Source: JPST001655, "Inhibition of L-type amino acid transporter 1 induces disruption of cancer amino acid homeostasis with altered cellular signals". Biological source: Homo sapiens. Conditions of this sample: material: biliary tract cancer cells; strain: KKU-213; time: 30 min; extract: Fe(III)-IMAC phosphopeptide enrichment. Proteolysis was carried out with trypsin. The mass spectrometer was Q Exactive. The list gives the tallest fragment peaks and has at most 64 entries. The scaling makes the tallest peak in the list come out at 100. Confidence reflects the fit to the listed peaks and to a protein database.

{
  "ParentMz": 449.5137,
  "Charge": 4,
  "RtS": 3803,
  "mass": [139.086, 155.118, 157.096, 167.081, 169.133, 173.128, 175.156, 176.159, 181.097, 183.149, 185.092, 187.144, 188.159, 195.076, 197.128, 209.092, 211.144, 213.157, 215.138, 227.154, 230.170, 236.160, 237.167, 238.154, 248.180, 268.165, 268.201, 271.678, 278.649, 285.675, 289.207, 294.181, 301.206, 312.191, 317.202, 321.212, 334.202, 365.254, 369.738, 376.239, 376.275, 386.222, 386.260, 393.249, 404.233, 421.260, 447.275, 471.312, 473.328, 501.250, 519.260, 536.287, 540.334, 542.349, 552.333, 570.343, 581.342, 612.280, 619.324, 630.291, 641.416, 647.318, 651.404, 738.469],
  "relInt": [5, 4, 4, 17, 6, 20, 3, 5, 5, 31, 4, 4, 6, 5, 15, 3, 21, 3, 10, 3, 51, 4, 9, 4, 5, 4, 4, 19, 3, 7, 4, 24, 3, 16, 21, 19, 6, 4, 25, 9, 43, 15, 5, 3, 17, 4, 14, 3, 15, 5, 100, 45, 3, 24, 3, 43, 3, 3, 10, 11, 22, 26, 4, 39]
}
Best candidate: [+229.1629]-SSDQPLTVPVS[-18.0106]PK[+229.1629] - 0.90
PTMs: a TMT 6/10/11-plex tag on the N-terminus, dehydration on S11 and a TMT 6/10/11-plex tag on K13; Chemical formula: C75[13C]8H137N17[15N]2O24; Monoisotopic mass: 1794.0293 Da; Intensity explained: 72%; Cleavages seen: 9 of 12; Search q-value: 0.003; Protein match: Targeting protein for Xklp2 (TPX2, Q9ULW0); Organism: Homo sapiens; Measured neutral mass: 1794.026 Da
Annotation: S[-18.0106]P-CO internal = 139.09, S[-18.0106]P internal = 167.08, VP-CO internal = 169.13, PL-CO internal = 183.15, LT-CO internal = 187.14, VP internal = 197.13, PL internal = 211.14, LT internal = 215.14, whole tag = 230.17, y2 2+ = 237.17, y3 2+ = 271.68, a1 = 289.21, PLT-H2O internal = 294.18, PLT internal = 312.19, b1 = 317.20, y4 2+ = 321.21, y5 2+ = 369.74, a2 = 376.24, y1 = 376.28, b2-H2O = 386.22, b2 = 404.23, y2 = 473.33, b3-H2O = 501.25, b3 = 519.26, y3 = 542.35, a4 = 619.32, b4-NH3 = 630.29, y4 = 641.42, b4 = 647.32, y5 = 738.47